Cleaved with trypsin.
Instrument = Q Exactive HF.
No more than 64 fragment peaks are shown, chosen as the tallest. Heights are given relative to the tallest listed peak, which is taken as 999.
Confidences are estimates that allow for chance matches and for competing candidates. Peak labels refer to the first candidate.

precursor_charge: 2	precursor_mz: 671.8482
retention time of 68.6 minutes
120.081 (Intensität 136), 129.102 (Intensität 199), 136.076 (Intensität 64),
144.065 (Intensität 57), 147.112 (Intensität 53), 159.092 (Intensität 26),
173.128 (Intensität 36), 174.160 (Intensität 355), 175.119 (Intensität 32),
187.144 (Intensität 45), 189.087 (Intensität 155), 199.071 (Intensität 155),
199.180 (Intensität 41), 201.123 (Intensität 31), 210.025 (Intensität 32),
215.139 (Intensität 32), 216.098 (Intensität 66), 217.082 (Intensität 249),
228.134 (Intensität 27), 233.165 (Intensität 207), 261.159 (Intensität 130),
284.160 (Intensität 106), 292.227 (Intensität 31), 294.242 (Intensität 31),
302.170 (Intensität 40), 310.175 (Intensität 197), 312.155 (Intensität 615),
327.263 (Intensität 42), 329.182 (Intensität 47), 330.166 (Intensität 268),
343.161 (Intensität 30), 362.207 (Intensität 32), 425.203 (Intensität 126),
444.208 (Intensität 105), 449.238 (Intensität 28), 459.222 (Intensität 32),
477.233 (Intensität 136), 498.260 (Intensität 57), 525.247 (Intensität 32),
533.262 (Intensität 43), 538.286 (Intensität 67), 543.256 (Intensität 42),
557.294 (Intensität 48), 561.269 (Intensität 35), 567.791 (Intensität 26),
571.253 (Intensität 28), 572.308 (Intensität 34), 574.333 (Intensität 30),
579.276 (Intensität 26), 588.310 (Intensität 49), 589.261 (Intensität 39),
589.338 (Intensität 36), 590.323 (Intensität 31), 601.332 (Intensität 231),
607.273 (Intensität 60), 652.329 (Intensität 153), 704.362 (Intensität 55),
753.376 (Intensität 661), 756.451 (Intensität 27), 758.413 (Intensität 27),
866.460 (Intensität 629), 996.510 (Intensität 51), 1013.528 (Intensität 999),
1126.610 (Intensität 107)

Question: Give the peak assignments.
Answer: 147.112 (y1 +K); 310.175 (y2 +Y); 425.203 (y3 +D); 538.286 (y4 +L); 652.329 (y5 +N); 753.376 (y6 +T); 866.460 (y7 +I); 1013.528 (y8 +F); 1126.610 (y9 +I); 217.082 (b2 +DT); 330.166 (b3 +I); 477.233 (b4 +F); 590.323 (b5 +I); 129.102 (y1-H2O); 996.510 (y8-NH3); 498.260 (y8-H2O++); 199.071 (b2-H2O); 312.155 (b3-H2O); 459.222 (b4-H2O); 572.308 (b5-H2O); 189.087 (a2); 302.170 (a3); 449.238 (a4); 187.144 (int. TI-CO); 215.139 (int. TI); 216.098 (int. TN); 228.134 (int. NL); 233.165 (int. IF-CO); 261.159 (int. IF); 329.182 (int. ITN); 343.161 (int. NLD); 362.207 (int. TIF); 444.208 (int. TNLD); 120.081 (imm(F)); 136.076 (imm(Y))

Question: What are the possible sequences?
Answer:
1. DTIFITNLDYK (high)

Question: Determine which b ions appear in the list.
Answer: b2, b3, b4 and b5.

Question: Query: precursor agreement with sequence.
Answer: That is an error of +0.2 ppm, since the calculated m/z is 671.8481.

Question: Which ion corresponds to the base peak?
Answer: What appears at m/z 1013.528 is y8, namely the last 8 residues (FITNLDYK), charge 1+.

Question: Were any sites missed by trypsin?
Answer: There are none.